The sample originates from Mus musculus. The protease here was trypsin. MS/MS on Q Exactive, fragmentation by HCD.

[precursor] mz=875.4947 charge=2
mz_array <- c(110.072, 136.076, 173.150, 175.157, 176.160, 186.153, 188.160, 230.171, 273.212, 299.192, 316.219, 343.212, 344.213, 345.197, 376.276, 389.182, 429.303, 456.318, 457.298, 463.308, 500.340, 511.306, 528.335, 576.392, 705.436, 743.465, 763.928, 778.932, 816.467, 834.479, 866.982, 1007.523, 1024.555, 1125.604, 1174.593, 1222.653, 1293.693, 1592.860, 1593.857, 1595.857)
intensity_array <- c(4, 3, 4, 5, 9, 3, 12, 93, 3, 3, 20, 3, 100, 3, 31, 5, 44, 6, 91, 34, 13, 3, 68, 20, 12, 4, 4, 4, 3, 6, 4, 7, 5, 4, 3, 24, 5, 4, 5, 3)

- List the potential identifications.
  (tmt)-NLAPTW(kyn)EELSK(tmt)
Assignment confidence: 0.90

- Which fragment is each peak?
  y1 +K(tmt) = 376.276, y2 +S = 463.308, y3 +L = 576.392, y4 +E = 705.436, y5 +E = 834.479, y6 +W(kyn) = 1024.555, y7 +T = 1125.604, y8 +P = 1222.653, y9 +A = 1293.693, b1 +(tmt)-N = 344.213, b2 +L = 457.298, b3 +A = 528.335, b8 = 1174.593, y5-H2O = 816.467, y6-NH3 = 1007.523, b3-NH3 = 511.306, a1 = 316.219, a2 = 429.303, a3 = 500.340, precursor-NH3^2+ = 866.982, int PTW(kyn) = 389.182, whole tag = 230.171